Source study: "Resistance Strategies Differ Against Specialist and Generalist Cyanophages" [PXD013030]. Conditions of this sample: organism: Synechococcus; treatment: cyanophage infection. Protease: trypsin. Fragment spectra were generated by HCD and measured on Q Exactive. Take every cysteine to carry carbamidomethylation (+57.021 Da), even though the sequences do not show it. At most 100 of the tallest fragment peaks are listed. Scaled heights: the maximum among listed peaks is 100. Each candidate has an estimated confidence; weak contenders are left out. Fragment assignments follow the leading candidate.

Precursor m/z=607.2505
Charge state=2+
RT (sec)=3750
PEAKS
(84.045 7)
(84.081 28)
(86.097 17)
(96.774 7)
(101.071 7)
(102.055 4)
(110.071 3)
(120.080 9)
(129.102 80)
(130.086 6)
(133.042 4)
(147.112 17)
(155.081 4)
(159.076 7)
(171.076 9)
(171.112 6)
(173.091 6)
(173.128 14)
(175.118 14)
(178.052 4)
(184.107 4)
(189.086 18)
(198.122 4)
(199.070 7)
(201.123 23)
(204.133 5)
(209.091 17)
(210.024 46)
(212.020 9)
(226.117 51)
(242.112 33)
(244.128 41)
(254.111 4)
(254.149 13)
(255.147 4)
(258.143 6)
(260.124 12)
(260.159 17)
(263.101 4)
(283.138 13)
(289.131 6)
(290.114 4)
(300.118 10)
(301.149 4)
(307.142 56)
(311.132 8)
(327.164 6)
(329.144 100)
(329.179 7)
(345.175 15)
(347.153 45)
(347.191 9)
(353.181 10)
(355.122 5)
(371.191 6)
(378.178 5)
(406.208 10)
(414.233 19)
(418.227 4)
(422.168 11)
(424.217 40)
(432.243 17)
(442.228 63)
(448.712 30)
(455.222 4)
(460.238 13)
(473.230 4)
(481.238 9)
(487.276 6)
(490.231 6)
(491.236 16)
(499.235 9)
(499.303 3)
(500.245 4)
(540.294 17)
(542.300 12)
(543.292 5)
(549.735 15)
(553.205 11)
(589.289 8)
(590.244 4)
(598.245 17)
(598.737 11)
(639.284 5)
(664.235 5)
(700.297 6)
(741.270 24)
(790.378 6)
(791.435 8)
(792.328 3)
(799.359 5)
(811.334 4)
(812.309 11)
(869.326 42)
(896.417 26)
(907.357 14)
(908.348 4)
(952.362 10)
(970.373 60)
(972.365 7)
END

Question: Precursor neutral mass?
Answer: The value is 1212.486 Da, the product of (m/z − 1.00728) and 2.

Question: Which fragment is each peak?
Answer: 147.112 is y1; 307.142 is y2; 422.168 is y3; 553.205 is y4; 741.270 is y6; 812.309 is y7; 869.326 is y8; 970.373 is y9; 549.735 is y10^2+; 244.128 is b2; 345.175 is b3; 473.230 is b5; 792.328 is b8; 907.357 is b9; 129.102 is y1-H2O; 130.086 is y1-NH3; 289.131 is y2-H2O; 290.114 is y2-NH3; 952.362 is y9-H2O; 226.117 is b2-H2O; 327.164 is b3-H2O; 455.222 is b5-H2O; 598.245 is parent-H2O^2+; 598.737 is parent-NH3^2+; 84.081 is imm K-NH3; 133.042 is imm C(cam)

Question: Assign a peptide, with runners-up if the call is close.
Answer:
- DKTGAGMMDCK (prob. 0.99)